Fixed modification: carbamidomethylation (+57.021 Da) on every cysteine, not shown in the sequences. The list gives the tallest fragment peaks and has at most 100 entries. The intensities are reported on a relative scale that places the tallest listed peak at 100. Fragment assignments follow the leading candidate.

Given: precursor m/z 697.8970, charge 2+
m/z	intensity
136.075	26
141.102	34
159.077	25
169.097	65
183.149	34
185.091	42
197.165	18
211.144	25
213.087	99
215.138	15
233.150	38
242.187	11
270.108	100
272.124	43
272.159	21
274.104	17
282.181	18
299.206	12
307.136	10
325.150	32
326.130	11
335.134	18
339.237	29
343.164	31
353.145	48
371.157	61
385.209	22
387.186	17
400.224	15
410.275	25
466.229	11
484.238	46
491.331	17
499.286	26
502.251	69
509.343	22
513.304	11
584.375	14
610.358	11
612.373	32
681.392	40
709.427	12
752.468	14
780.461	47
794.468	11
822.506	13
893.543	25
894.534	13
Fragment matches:
233.150 → y2
502.251 → y5
169.097 → b2
282.181 → b3
410.275 → b4
509.343 → b5
681.392 → b7
780.461 → b8
893.543 → b9
215.138 → y2-18
272.159 → y3-18
387.186 → y4-18
484.238 → y5-18
491.331 → b5-18
141.102 → a2
752.468 → a8
270.108 → int. PDG
272.124 → int. VGD
274.104 → int. DGT
339.237 → int. PIK
371.157 → int. PDGT
385.209 → int. GDVI
610.358 → int. PIKVGD
Top candidate: APIKVGDVIPDGTL
Estimated confidence: firm
PTMs: none
Calculated monoisotopic mass: 1393.7817 Da
Share of listed intensity explained: 57%
Measured neutral mass: 1393.779 Da

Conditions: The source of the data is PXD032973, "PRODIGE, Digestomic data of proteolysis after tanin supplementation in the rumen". The sample was taken from Medicago x varia. The peptides were measured without protease digestion.